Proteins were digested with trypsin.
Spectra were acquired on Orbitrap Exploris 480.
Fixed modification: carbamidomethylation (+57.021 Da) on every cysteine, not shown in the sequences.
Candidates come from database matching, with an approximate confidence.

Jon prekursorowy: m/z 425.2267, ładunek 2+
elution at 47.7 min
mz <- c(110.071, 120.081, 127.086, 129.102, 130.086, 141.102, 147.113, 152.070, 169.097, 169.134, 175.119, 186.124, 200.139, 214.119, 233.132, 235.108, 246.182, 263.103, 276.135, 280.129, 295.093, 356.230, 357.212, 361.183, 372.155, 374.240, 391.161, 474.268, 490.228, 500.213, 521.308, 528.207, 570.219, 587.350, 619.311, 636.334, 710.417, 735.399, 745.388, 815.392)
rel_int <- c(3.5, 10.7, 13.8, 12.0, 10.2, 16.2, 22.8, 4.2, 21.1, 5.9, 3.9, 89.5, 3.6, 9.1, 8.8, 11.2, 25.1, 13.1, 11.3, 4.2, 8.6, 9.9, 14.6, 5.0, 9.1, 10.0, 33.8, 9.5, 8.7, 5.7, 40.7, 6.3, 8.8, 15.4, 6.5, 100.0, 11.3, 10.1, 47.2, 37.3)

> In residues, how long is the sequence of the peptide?
It has 7 residues.

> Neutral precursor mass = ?
The m/z less the proton mass (1.00728), all multiplied by 2, is 848.439 Da.

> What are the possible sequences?
* NVDFQVK - 0.99

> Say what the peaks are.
[(147.11, "y1+"), (246.18, "y2+"), (374.24, "y3+"), (521.31, "y4+"), (636.33, "y5+"), (735.40, "y6+"), (214.12, "b2+"), (129.10, "y1-H2O+"), (130.09, "y1-NH3+"), (356.23, "y3-H2O+"), (357.21, "y3-NH3+"), (619.31, "y5-NH3+"), (186.12, "a2+"), (235.11, "int. DF-CO"), (263.10, "int. DF"), (276.14, "int. FQ"), (391.16, "int. DFQ"), (490.23, "int. VDFQ"), (120.08, "Imm-F")]

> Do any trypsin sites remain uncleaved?
None.

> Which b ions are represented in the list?
b2.